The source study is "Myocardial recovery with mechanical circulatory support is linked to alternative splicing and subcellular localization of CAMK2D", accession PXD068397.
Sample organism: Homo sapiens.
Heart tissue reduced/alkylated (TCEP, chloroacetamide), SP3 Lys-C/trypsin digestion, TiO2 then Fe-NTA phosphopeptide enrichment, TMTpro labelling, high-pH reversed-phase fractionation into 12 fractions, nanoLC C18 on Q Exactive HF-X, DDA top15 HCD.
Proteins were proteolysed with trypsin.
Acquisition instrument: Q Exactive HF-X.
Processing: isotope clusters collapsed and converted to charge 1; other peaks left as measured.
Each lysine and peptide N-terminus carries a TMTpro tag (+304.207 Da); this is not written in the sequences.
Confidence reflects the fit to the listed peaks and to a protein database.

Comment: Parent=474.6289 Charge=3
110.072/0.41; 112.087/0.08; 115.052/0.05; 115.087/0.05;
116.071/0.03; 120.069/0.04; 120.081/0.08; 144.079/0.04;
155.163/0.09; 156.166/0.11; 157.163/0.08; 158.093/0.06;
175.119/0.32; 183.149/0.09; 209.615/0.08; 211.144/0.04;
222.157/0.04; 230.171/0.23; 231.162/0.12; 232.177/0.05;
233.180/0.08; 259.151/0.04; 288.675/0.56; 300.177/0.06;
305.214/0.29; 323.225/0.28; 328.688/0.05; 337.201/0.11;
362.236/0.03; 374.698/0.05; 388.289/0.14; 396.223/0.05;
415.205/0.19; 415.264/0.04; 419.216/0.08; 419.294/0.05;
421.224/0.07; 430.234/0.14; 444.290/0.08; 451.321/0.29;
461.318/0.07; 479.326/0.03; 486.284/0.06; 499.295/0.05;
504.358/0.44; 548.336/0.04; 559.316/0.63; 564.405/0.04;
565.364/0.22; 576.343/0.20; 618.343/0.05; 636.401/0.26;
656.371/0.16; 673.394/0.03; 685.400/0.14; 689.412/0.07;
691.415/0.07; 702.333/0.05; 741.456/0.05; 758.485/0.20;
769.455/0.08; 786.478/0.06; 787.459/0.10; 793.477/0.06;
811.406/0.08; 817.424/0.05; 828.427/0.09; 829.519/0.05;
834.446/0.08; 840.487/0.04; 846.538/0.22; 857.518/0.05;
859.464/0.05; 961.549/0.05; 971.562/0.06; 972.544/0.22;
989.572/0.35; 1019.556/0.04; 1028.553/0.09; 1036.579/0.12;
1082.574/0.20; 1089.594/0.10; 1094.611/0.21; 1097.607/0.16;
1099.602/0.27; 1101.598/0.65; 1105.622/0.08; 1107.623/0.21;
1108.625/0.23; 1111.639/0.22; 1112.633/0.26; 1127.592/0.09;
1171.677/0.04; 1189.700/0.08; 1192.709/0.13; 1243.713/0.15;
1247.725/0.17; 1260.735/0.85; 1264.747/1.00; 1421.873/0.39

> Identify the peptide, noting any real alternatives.
RDPLANK
How sure: firm

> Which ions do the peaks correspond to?
- imm R-NH3, 112.087
- b1²⁺, 231.162
- b2²⁺, 288.675
- whole tag, 305.214
- b3-NH3²⁺, 328.688
- b3²⁺, 337.201
- int(PLAN), 396.223
- y5-NH3²⁺, 415.264
- y1, 451.321
- b1, 461.318
- b6²⁺, 486.284
- y2-NH3, 548.336
- b2-NH3, 559.316
- y2, 565.364
- b2, 576.343
- y3, 636.401
- b3-NH3, 656.371
- b3, 673.394
- a4, 758.485
- b4-NH3, 769.455
- b4, 786.478
- y5-NH3, 829.519
- b5-NH3, 840.487
- y5, 846.538
- b5, 857.518
- b6, 971.562
- precursor, 1421.873

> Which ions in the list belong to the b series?
b1, b2, b3, b4, b5 and b6.

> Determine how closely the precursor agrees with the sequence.
From the calculated m/z, 474.6289, an error of +0.1 ppm follows.

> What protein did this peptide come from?
Dehydrogenase/reductase SDR family member 4 (DHRS4, Q9BTZ2), residues 27 to 33.